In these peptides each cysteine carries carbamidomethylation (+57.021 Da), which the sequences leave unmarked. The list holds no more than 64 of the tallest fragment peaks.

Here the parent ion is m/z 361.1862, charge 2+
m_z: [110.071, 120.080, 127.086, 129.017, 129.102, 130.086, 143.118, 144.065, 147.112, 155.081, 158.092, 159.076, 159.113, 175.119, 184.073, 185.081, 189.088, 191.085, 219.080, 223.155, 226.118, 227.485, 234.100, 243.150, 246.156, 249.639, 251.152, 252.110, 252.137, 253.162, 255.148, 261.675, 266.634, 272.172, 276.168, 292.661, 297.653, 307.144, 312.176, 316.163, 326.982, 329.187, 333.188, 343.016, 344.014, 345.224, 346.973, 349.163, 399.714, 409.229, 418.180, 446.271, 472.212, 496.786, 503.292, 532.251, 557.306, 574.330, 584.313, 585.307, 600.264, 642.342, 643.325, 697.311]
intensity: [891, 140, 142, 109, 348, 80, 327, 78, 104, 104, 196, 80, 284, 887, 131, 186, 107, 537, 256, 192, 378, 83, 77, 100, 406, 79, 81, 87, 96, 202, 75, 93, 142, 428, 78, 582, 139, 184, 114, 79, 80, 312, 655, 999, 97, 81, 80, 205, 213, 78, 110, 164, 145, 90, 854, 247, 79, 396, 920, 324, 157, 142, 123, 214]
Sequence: M(+15.99)AGIGTR
P(correct): 0.99
Mods: oxidation on M1; Molecular formula: C28H52N10O10S; Calculated monoisotopic mass: 720.3589 Da; Intensity explained: 30%; Bonds covered: 6 of 6; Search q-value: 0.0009; Protein match: KRT15 protein (KRT15, Q17QL7); Position in protein: 415-421; Species: Bos taurus; Observed mass: 720.358 Da
Annotated peaks:
155.081 b2-CH4SO
158.092 y1-NH3
175.119 y1
191.085 a2
219.080 b2
276.168 y2
316.163 y3-NH3
329.187 precursor-CH4SO^2
333.188 y3
446.271 y4
503.292 y5
557.306 y6-NH3
574.330 y6

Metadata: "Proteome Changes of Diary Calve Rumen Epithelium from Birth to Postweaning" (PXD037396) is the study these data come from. Sample from Bos taurus. Sample details: strain: Holstein; material: rumen epithelium. Protein digestion was performed with trypsin. How were the spectra acquired? On Q Exactive HF, using HCD.